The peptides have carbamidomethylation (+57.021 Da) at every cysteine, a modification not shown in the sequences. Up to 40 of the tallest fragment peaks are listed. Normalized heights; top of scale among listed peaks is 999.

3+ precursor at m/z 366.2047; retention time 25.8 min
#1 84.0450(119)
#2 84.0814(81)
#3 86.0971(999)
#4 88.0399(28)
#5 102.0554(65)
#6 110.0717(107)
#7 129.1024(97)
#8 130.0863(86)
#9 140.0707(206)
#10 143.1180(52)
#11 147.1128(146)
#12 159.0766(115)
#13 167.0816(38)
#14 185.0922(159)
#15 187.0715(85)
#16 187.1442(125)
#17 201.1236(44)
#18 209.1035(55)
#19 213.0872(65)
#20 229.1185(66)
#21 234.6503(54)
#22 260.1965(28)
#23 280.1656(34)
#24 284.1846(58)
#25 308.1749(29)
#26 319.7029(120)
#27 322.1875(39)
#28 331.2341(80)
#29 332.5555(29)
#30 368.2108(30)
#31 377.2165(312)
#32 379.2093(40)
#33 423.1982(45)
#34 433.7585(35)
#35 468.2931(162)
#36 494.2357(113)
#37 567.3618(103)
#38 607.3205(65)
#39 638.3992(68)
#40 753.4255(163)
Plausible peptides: {"ETIDAVHAIK": "near certain, 99%"}
PTMs: none | Chemical formula: C48H81N13O16 | Calculated monoisotopic mass: 1095.5924 Da | Intensity explained: 80% | Precursor neutral mass: 1095.592 Da | Residues the ladder does not order: E1-T2
Matched peaks:
#1 84.0450(119) [E-H2O immonium]
#2 84.0814(81) [K-NH3 immonium]
#3 86.0971(999) [L/I immonium]
#4 88.0399(28) [D immonium]
#5 102.0554(65) [a1]
#6 110.0717(107) [H immonium]
#7 129.1024(97) [y1-H2O]
#8 130.0863(86) [y1-NH3]
#9 140.0707(206) [?]
#10 143.1180(52) [?]
#11 147.1128(146) [y1]
#12 159.0766(115) [int. DA-CO]
#13 167.0816(38) [?]
#14 185.0922(159) [?]
#15 187.0715(85) [int. DA]
#16 187.1442(125) [?]
#17 201.1236(44) [int. ID-CO]
#18 209.1035(55) [int. HA]
#19 213.0872(65) [b2-H2O]
#20 229.1185(66) [int. ID]
#21 234.6503(54) [y4 2+]
#22 260.1965(28) [y2]
#23 280.1656(34) [?]
#24 284.1846(58) [y5 2+]
#25 308.1749(29) [?]
#26 319.7029(120) [y6 2+]
#27 322.1875(39) [int. HAI]
#28 331.2341(80) [y3]
#29 332.5555(29) [?]
#30 368.2108(30) [y7-H2O 2+]
#31 377.2165(312) [y7 2+]
#32 379.2093(40) [int. AVHA]
#33 423.1982(45) [int. DAVH]
#34 433.7585(35) [y8 2+]
#35 468.2931(162) [y4]
#36 494.2357(113) [?]
#37 567.3618(103) [y5]
#38 607.3205(65) [?]
#39 638.3992(68) [y6]
#40 753.4255(163) [y7]

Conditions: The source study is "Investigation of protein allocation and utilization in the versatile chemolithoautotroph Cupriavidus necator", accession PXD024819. The sample is from Cupriavidus necator H16. The study asks how the chemolithoautotroph Cupriavidus necator H16 allocates its proteome across growth conditions. Cells were grown in chemostats limited by fructose, formate, succinate or ammonium, with the dilution (growth) rate raised stepwise from 0.05 to 0.25 per hour. Steady-state proteomes were quantified label-free and used to constrain a resource balance analysis model. Bead-beating lysis in urea/TEAB, DTT reduction, chloroacetamide alkylation, Lys-C and trypsin digestion, SPE cleanup; nanoLC C18 (50 cm) 90 min gradient on Q Exactive HF, data-dependent top-8 acquisition, label-free. Sample conditions: strain: H16 (DSM 428); genome: GCA_000009285.2; material: whole cells; setting: chemostat steady state; medium: minimal medium, ammonium limitation (fructose carbon source); dilution rate: 0.20 per hour. The proteins had been digested by trypsin. Fragment spectra were generated by HCD and measured on Q Exactive HF.